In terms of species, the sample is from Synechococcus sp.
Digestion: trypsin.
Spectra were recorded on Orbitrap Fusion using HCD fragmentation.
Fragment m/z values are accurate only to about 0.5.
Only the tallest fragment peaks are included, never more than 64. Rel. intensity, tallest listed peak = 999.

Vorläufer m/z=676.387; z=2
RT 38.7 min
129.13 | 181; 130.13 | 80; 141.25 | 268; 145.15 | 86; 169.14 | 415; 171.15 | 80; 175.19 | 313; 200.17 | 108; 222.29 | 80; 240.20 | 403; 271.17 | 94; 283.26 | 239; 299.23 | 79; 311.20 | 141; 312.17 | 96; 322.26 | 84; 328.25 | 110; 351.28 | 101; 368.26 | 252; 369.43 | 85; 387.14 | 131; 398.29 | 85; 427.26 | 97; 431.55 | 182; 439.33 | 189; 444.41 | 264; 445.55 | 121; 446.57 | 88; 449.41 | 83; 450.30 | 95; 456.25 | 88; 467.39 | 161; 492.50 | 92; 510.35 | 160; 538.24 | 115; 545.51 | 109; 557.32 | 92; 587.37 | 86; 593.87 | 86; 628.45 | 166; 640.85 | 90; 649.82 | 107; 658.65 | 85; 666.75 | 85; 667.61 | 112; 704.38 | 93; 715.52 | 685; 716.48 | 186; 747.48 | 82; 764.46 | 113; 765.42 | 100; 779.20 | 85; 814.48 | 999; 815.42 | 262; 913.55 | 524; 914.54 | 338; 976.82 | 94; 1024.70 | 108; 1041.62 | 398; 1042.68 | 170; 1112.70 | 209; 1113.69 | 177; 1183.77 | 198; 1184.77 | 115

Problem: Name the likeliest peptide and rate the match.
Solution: APAAQVVSALPATR (99%)

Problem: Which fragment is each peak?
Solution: 141.25 = a2, 169.14 = b2, 175.19 = y1, 222.29 = b3-H2O, 240.20 = b3, 283.26 = a4, 311.20 = b4, 427.26 = y4-NH3, 439.33 = b5, 444.41 = y4, 510.35 = a6, 538.24 = b6, 557.32 = y5, 628.45 = y6, 667.61 = precursor-H2O++, 715.52 = y7, 716.48 = y7 iso1, 814.48 = y8, 815.42 = y8 iso1, 913.55 = y9, 914.54 = y9 iso1, 1041.62 = y10, 1042.68 = y10 iso1, 1112.70 = y11, 1113.69 = y11 iso1, 1183.77 = y12, 1184.77 = y12 iso1